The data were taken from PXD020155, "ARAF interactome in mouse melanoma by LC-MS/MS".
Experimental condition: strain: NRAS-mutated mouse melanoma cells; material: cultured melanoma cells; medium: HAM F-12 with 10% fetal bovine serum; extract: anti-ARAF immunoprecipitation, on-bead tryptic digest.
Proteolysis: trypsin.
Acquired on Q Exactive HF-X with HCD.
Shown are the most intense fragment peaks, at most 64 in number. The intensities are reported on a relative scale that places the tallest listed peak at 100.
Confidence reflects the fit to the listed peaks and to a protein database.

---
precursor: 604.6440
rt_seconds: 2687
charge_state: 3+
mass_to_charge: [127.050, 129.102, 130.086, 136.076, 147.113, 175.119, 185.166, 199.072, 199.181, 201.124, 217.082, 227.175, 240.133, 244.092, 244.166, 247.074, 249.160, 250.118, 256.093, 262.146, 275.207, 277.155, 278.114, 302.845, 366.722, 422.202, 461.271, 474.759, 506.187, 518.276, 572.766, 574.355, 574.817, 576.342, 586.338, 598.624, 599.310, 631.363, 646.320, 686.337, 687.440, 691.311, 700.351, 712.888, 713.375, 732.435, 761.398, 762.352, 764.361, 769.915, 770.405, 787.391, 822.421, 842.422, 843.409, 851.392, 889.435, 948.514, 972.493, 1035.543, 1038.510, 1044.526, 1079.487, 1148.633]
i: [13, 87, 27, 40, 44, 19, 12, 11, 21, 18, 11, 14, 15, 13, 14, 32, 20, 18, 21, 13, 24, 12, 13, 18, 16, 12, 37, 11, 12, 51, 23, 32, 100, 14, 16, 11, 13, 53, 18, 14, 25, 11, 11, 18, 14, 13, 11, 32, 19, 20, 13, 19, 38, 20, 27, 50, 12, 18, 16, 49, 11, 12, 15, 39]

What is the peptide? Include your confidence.
GSENYILSTDTRSQLK
Confidence in the match: 99%
Other contenders: none close

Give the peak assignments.
y10++ 574.817; y1-H2O 129.102; y11++ 631.363; y9++ 518.276; y9 1035.543; y1 147.113; imm. Y 136.076; y10 1148.633; y1-NH3 130.086; b3-H2O 256.093; y13++ 769.915; y8 948.514; y12++ 712.888; y6++ 366.722; y6 732.435; b2-H2O 127.050; y8++ 474.759; y13-NH3++ 761.398